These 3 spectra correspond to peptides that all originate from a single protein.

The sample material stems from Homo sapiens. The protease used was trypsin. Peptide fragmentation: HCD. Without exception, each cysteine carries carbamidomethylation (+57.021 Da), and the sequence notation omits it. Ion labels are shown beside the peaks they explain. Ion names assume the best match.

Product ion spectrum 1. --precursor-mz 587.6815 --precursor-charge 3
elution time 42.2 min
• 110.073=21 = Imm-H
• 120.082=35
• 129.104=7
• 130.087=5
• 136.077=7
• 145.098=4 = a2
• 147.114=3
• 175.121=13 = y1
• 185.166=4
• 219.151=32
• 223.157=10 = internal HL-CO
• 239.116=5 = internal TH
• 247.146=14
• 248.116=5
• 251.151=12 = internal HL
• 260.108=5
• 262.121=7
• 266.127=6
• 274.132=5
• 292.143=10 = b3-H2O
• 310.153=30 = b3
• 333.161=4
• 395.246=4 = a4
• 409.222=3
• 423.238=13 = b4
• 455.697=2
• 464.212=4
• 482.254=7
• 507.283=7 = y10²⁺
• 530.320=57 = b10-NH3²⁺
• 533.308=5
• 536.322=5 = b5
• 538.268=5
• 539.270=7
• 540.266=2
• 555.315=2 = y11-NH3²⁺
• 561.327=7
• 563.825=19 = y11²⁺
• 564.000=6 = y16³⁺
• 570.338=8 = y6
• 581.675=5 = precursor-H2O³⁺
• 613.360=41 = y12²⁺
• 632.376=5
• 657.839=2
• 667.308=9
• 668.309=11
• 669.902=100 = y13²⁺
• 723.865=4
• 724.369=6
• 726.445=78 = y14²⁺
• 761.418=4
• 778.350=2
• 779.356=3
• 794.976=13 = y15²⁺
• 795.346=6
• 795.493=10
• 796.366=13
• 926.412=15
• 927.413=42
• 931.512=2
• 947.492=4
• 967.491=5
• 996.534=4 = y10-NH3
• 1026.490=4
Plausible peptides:
1. ATHLLVLTARDGGLPAR (firm)

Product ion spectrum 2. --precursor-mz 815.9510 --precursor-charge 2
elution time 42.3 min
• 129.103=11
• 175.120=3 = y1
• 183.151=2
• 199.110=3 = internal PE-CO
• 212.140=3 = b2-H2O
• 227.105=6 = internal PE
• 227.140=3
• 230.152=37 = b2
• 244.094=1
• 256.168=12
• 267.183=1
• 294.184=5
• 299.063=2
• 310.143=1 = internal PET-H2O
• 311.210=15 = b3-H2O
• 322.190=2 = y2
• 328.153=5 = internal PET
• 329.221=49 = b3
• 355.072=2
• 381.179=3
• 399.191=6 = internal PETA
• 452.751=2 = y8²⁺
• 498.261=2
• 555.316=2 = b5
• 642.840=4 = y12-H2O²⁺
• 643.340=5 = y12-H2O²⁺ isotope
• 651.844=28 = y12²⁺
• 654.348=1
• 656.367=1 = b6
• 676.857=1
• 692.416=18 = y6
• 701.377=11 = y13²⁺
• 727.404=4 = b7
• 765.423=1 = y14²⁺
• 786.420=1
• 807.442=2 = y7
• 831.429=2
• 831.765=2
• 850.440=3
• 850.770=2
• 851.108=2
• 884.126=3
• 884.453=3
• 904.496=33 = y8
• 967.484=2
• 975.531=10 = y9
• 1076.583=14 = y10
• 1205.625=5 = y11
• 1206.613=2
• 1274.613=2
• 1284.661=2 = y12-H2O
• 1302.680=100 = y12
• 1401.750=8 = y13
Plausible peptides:
1. TKVPETAPN[+0.9840]GTVLFR (firm)

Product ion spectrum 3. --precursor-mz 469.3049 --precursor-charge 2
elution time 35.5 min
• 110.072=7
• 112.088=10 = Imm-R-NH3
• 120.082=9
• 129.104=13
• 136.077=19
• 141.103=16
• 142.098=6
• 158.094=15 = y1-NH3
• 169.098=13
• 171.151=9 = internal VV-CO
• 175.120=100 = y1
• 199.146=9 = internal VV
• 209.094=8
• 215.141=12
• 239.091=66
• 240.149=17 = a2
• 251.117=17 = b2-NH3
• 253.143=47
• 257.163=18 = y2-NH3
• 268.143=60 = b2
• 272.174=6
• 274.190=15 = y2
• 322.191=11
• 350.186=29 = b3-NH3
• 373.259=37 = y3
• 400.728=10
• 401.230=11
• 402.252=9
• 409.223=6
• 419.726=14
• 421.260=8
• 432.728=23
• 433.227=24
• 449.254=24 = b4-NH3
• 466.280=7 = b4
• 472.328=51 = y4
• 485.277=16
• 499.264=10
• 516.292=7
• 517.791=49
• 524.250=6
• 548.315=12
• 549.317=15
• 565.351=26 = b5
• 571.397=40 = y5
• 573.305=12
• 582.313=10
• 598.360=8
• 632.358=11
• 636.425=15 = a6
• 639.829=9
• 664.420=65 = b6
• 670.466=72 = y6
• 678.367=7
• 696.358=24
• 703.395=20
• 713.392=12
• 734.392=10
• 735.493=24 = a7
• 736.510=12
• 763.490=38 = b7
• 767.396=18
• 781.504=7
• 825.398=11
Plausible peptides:
1. [-17.0265]-QRVVVVVR (firm)

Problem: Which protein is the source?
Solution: Protocadherin alpha-C1 (PCDHAC1, Q9H158).

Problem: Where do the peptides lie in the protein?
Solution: ATHLLVLTARDGGLPAR (197-213), TKVPETAPNGTVLFR (240-254), QRVVVVVR (632-639).

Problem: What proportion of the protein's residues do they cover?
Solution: 40 out of 963 residues (4%).